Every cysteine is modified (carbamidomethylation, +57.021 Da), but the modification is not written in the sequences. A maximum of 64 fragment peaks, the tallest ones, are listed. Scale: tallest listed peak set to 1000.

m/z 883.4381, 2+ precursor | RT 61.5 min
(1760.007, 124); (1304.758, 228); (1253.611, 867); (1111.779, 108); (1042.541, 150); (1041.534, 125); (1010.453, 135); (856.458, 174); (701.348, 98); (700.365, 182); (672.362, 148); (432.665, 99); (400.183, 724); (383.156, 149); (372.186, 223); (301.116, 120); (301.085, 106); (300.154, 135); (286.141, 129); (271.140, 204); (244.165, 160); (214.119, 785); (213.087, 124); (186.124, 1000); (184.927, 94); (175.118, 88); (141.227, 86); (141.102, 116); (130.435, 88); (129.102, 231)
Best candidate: NVGEIPDANGVGEVGNPK 0.90
Formula: C74H120N22O28 | Theoretical neutral mass: 1764.8642 Da | Bond coverage: 8 of 17 | Observed mass: 1764.862 Da | Residues the ladder does not order: N1-V2, P6-D7, A8-N9, G10-V11, G12-N16, P17-K18
Ion assignments: 129.102 [y(1)-H2O], 186.124 [a(2)], 213.087 [PD internal], 214.119 [b(2)], 244.165 [y(2)], 271.140 [b(3)], 286.141 [VGE internal], 300.154 [GEI internal], 301.116 [DAN internal], 372.186 [a(4)], 383.156 [b(4)-NH3], 400.183 [b(4)], 700.365 [y(7)], 856.458 [y(9)], 1041.534 [y(11)], 1042.541 [y(11) 13C], 1253.611 [y(13)]

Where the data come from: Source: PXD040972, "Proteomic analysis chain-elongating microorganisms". The sample: organism: Clostridium kluyveri-dominated enrichment culture; material: cell pellet; medium: mineral medium. Protein cleavage by trypsin. The spectra come from Q Exactive, and fragmentation was by HCD.